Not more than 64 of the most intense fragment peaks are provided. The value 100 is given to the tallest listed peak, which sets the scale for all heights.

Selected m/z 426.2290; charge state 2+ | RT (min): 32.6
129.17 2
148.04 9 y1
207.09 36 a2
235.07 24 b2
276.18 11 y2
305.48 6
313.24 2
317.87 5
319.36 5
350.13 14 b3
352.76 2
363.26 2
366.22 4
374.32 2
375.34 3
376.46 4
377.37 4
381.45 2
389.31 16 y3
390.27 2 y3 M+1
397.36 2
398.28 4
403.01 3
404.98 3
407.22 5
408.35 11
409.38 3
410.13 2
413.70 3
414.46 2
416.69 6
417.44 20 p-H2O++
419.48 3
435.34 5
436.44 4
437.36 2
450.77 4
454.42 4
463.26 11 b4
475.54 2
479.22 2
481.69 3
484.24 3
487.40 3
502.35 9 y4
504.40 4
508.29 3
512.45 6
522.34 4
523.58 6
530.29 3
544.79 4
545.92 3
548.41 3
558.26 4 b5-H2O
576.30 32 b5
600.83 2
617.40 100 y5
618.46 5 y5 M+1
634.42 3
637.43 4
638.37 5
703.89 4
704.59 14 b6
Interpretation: SFDIIKE
Est. probability: 98%
PTMs: none; Molecular formula: C39H62N8O13; Monoisotopic mass: 850.4436 Da; Precursor mass error: -0.2 ppm; Bond coverage: 5 of 6; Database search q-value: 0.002; Measured neutral mass: 850.443 Da; Specificity: one end was not made by the enzyme

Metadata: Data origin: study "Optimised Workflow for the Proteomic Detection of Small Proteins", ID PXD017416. The sample is from Bacillus subtilis subsp. subtilis str. 168. Sample conditions: strain: 168 trp+; material: cells (intracellular proteins); extract: Lys-C digest; method: LTQ Orbitrap Elite, CID. These are CID spectra. Fragments were measured at unit resolution, so match them within 0.5 m/z.